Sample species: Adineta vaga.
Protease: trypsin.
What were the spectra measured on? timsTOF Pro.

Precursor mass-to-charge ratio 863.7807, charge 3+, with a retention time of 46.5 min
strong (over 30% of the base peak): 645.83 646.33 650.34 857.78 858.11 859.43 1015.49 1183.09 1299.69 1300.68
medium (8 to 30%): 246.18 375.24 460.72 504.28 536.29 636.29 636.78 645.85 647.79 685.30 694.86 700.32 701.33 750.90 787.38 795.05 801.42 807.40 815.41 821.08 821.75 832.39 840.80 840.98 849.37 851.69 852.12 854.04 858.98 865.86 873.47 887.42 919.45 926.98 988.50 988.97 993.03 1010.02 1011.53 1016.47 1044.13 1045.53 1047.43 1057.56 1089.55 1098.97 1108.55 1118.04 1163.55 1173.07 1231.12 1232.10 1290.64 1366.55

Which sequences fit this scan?
KPYSENPAQFKPLTDEEIQQVK
Conf.: secure
Alternative assignments: -

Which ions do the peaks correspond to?
246.18: y2; 645.83: b11^2+; 646.33: b11^2+ isotope; 650.34: y11^2+; 701.33: b6-H2O; 750.90: b13^2+; 801.42: b14^2+; 821.08: y21^3+; 857.78: precursor-H2O^3+; 858.11: precursor-NH3^3+; 859.43: a8; 873.47: y7; 887.42: b8; 926.98: y16-H2O^2+; 988.50: y8; 993.03: y17^2+; 1015.49: b9; 1057.56: y18^2+; 1089.55: y9; 1108.55: b19^2+; 1163.55: b20-H2O^2+; 1231.12: y21^2+; 1290.64: b11; 1299.69: y11; 1300.68: y11 isotope